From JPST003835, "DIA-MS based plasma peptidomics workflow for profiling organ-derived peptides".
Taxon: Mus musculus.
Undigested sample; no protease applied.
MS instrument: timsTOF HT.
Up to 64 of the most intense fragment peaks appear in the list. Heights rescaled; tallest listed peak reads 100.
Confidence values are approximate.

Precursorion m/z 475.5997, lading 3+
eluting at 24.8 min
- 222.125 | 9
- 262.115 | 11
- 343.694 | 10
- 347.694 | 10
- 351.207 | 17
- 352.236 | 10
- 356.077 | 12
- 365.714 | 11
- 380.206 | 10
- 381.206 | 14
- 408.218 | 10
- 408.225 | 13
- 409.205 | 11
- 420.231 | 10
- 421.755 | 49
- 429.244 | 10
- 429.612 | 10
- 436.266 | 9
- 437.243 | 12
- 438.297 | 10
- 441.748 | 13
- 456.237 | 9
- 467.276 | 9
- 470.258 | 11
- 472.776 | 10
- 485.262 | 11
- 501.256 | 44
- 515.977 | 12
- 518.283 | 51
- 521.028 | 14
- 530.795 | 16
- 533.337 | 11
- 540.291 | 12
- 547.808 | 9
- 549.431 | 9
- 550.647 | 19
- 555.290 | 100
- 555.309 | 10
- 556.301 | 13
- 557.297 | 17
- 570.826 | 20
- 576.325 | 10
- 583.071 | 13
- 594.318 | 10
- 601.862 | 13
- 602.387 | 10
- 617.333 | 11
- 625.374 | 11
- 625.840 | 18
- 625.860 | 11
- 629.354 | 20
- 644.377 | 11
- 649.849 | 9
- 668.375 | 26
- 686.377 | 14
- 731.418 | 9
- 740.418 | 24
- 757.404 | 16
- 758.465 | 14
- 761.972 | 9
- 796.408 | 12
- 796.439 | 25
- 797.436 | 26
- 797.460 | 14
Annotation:
ion	m/z
b(6) 2+	343.694
y(3)	351.207
y(4)	408.225
b(4)	501.256
y(5)	555.290
b(11)-H2O 2+	557.297
b(5)	629.354
y(6)	668.375
b(6)	686.377
b(7)	757.404
y(8)	796.439
y(8) isotope	797.436
Putative peptide: GRTWKGAIFGGFK
Estimated probability: 0.99
PTMs: none | Monoisotopic mass: 1423.7725 Da | Precursor mass error: +3.4 ppm | Matched intensity: 32% | Cleavages seen: 7 of 12 | Taxon: Mus musculus | Stretches of unproven order: G1-W4, G11-K13